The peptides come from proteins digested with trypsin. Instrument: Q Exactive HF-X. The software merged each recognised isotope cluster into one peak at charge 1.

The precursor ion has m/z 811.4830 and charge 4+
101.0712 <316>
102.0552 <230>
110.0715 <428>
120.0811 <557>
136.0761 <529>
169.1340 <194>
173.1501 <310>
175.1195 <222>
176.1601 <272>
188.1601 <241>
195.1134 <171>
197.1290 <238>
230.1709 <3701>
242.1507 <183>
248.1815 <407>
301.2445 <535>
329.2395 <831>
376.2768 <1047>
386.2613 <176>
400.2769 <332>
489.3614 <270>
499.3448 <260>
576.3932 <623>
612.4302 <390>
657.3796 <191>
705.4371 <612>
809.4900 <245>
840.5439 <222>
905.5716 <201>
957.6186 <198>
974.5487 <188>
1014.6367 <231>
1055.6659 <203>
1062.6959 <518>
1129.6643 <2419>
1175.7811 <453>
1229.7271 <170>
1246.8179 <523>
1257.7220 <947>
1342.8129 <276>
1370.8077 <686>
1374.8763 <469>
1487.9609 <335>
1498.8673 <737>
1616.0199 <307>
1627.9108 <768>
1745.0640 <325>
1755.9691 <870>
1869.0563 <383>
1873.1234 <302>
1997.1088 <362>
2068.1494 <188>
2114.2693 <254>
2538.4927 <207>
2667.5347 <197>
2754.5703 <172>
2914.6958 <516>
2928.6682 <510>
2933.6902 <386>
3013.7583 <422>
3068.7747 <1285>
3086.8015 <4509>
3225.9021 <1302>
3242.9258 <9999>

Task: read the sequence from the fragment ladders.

Taking the precursor at m/z 811.4830 with its charge of 4+, we get a neutral mass of 3241.903 Da.

From a start of water plus a proton (19.018), the y ions read from the C-terminal end:
y1 376.2768: +357.2590 = K(+229.16)
y2 489.3614: +113.0846 = L/I
y3 576.3932: +87.0318 = S
y4 705.4371: +129.0439 = E
y5 1062.6959: +357.2588 = K(+229.16)
y6 1175.7811: +113.0852 = L/I
y7 1246.8179: +71.0368 = A
y8 1374.8763: +128.0584 = Q
y9 1487.9609: +113.0846 = L/I
y10 1616.0199: +128.0590 = Q
y11 1745.0640: +129.0441 = E
y12 1873.1234: +128.0594 = Q
y14 2114.2693: +241.1459 = a mass that would fit L/I + Q
y(n) 2914.6958: +800.4265 = a gap of unknown composition
What remains between the final y ion and the whole peptide (MH+)? 328.21 = V with the terminal +229.16

b ladder as read from the N-terminus, with a proton (1.007) as the base:
b1 329.2395: +328.2322 = V with the terminal +229.16
b2 400.2769: +71.0374 = A
b4 657.3796: +257.1027 = a mass that would fit A + W, or C(+57.02) + P, or E + Q
b5 1014.6367: +357.2571 = K(+229.16)
b6 1129.6643: +115.0276 = D
b7 1257.7220: +128.0577 = Q
b8 1370.8077: +113.0857 = L/I
b9 1498.8673: +128.0596 = Q
b10 1627.9108: +129.0435 = E
b11 1755.9691: +128.0583 = Q
b12 1869.0563: +113.0872 = L/I
b13 1997.1088: +128.0525 = Q
b14 2068.1494: +71.0406 = A
b16 2538.4927: +470.3433 = a mass that would fit K(+229.16) + L/I
b17 2667.5347: +129.0420 = E
b18 2754.5703: +87.0356 = S
Delta (MH+ - H2O - last b): 470.33 = a mass that would fit K(+229.16) + L/I

These singly charged ions give only part of the sequence: [TMT6plex]-VA{257.1027}K[TMT6plex]DQLQEQLQALK[TMT6plex]ESLK[TMT6plex]. L stands for leucine or isoleucine, which have the same mass.

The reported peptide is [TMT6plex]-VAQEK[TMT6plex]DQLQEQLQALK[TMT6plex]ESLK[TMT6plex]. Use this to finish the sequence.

Gap 257.1027 -> QE (257.101)
Calculated mass 3241.906 Da; observed 3241.903 Da.

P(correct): 99%
Peak annotations: imm. Q = 101.07, imm. E = 102.06, whole tag = 230.17, a1 = 301.24, b1 = 329.24, y1 = 376.28, b2 = 400.28, y2 = 489.36, y3 = 576.39, b4 = 657.38, y4 = 705.44, b5 = 1014.64, y5 = 1062.70, b6 = 1129.66, y6 = 1175.78, a7 = 1229.73, y7 = 1246.82, b7 = 1257.72, a8 = 1342.81, b8 = 1370.81, y8 = 1374.88, y9 = 1487.96, b9 = 1498.87, y10 = 1616.02, b10 = 1627.91, y11 = 1745.06, b11 = 1755.97, b12 = 1869.06, y12 = 1873.12, b13 = 1997.11, b14 = 2068.15, y14 = 2114.27, b16 = 2538.49, b17 = 2667.53, b18 = 2754.57, y19 = 2914.70, precursor = 3242.93